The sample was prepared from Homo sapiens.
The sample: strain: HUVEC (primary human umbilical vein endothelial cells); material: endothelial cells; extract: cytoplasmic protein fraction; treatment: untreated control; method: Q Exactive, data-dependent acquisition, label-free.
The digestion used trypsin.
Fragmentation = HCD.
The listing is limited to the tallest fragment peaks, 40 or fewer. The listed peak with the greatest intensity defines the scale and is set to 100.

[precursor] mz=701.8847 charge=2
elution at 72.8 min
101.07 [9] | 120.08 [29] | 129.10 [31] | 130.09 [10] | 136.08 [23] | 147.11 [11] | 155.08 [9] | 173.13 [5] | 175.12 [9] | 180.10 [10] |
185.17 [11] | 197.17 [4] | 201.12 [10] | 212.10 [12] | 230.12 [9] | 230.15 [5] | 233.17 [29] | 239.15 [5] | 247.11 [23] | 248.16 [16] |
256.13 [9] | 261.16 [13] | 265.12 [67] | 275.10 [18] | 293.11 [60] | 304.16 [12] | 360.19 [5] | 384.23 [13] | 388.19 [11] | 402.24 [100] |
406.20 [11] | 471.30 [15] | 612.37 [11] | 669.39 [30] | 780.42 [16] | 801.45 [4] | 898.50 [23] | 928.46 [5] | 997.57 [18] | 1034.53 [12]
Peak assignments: 147.11 y1+ +K; 248.16 y2+ +T; 402.24 y4+ +PG; 612.37 y6+ +PL; 669.39 y7+ +G; 898.50 y9+ +TQ; 997.57 y10+ +V; 293.11 b2+ +EY; 406.20 b3+ +I; 129.10 y1-H2O+; 130.09 y1-NH3+; 230.15 y2-H2O+; 384.23 y4-H2O+; 780.42 y8-NH3+; 275.10 b2-H2O+; 388.19 b3-H2O+; 265.12 a2+; 155.08 internal GP; 173.13 internal VT-CO; 201.12 internal VT; 212.10 internal TQ-H2O; 230.12 internal TQ; 256.13 internal PGT; 101.07 immonium Q; 136.08 immonium Y
Call: EYIVTQGPLPGTK [confident]
PTMs: none; Chemical formula: C64H103N15O20; Precursor error: +3.2 ppm; Bonds covered: 8 of 12; Protein: Receptor-type tyrosine-protein phosphatase beta (PTPRB, P23467); Species: Homo sapiens; Precursor neutral mass: 1401.755 Da; Order taken from the database: E1-Y2, T5-Q6, P8-L9, P10-G11